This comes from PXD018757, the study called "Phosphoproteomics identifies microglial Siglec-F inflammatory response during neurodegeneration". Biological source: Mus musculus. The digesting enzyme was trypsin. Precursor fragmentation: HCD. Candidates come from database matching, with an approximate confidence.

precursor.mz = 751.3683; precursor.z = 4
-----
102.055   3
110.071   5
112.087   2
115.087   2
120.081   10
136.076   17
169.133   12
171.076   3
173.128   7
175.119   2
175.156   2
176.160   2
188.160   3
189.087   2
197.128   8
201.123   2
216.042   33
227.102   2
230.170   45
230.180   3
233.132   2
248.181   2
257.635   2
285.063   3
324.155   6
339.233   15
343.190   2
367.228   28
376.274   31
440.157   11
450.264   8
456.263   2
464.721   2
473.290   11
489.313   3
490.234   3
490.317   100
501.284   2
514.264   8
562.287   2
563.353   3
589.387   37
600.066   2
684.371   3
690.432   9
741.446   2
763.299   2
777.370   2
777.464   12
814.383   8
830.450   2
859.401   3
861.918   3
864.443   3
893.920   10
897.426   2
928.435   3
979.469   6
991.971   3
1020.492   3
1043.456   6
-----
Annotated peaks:
376.274: y1 +K[TMT6plex]
490.317: y2 +N
589.387: y3 +V
690.432: y4 +T
777.464: y5 +S
1020.492: y6 +Y[Phospho]
367.228: b1 +[TMT6plex]-H
514.264: b2 +M[Oxidation]
257.635: b2++
684.371: b4 +LG
928.435: b6 +ED
464.721: b6++
1043.456: b7 +D
893.920: b13++
991.971: b15++ +PV
473.290: y2-NH3
450.264: b2-CH4SO
864.443: b6-CH4SO
979.469: b7-CH4SO
339.233: a1
169.133: int(PV-CO)
171.076: int(ST-H2O)
173.128: int(TV-CO)
189.087: int(ST)
197.128: int(PV)
201.123: int(TV)
227.102: int(PE)
324.155: int(PPE)
440.157: int(PVY[Phospho])
763.299: int(PPEPVY[Phospho])
102.055: imm(E)
110.071: imm(H)
112.087: imm(R-NH3)
136.076: imm(Y)
216.042: imm(Y(ph))
230.170: cleaved tag
Possible identities:
1) [TMT6plex]-HM[Oxidation]LGEDDYTRPPEPVY[Phospho]STVNK[TMT6plex] (confidence 0.98)
Chemical formula: C123[13C]8H203N30[15N]2O44PS; Explained intensity: 86%; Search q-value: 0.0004; Source protein: Disks large homolog 2 (Dlg2, Q91XM9); Location: 333-353; Protein's organism: Mus musculus; Precursor neutral mass: 3001.444 Da; Order not shown by the fragments: L3-G4, E5-D6, Y8-E13, P14-V15